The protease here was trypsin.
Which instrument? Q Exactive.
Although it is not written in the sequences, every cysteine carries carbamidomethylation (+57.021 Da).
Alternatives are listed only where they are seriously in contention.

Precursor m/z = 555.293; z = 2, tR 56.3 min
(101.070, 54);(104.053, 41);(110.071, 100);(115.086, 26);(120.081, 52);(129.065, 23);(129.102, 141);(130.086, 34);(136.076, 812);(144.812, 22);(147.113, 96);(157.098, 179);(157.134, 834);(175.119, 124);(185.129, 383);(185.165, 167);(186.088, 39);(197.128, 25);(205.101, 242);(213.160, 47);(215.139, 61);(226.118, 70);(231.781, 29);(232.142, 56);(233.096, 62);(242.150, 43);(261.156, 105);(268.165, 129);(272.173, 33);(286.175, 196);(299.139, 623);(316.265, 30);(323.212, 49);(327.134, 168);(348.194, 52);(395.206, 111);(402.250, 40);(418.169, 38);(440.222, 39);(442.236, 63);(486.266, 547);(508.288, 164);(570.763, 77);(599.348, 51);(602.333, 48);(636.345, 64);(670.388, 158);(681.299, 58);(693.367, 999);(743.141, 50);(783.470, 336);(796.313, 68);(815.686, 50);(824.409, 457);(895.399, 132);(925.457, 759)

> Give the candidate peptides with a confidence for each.
- AITMGQLYGR [very strong]

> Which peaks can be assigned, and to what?
y_1: 175.119
y_2: 232.142
y_3: 395.206
y_4: 508.288
y_5: 636.345
y_6: 693.367
y_7: 824.409
y_8: 925.457
b_2: 185.129
b_3: 286.175
b_3-H2O: 268.165
a_2: 157.134
internal-GQ: 186.088
internal-IT-H2O: 197.128
internal-TM-CO: 205.101
internal-IT: 215.139
internal-TM: 233.096
internal-QL: 242.150
Q immonium: 101.070
M immonium: 104.053
Y immonium: 136.076

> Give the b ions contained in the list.
b2 and b3.